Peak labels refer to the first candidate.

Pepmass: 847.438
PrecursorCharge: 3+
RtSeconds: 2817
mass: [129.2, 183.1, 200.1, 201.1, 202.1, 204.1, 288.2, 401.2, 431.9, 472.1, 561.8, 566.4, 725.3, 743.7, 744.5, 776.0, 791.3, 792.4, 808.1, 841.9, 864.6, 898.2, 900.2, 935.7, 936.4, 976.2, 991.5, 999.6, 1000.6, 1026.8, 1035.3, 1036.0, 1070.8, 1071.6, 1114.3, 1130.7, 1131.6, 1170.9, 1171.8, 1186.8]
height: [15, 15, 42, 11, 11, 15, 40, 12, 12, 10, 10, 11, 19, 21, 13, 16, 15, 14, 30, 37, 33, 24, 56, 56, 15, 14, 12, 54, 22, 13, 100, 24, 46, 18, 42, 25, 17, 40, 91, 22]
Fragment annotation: y2+ +LR (288.2), y7++ (431.9), y10++ +GPD (566.4), y14++ (743.7), y15++ +Q (808.1), y16++ +I (864.6), y17++ +A (900.2), y18++ +A (935.7), y19++ +Q (999.6), y20++ +A (1035.3), y21++ +A (1070.8), y22++ +S (1114.3), y23++ +N (1170.9), b2+ +AQ (200.1), b4+ +NS (401.2), b5+ +A (472.1), b2-NH3+ (183.1), y6+ or b8-NH3+ (725.3)
Interpretation: AQNSAAQAAIQGALNGPDHPPKDLR
Confidence: 99%
Modified residues: none | Elemental formula: C107H174N36O36 | Calculated monoisotopic mass: 2539.2891 Da | Explained intensity: 58% | Bonds covered: 13 of 24 | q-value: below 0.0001 | From protein: Neuron navigator 3 (Nav3, Q80TN7) | Location: 1642-1666 | Species: Mus musculus

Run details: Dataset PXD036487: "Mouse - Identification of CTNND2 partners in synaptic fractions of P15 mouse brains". Derived from Mus musculus. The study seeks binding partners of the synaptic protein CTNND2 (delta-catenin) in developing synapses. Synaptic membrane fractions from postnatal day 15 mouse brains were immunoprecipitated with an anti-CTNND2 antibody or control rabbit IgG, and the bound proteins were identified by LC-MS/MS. Experimental condition: strain: Swiss; material: brain synaptic membrane fraction; time: postnatal day 15. Protease used: trypsin. Run on Orbitrap Fusion, fragmented with HCD. The fragment scans are low resolution (about ±0.5 m/z).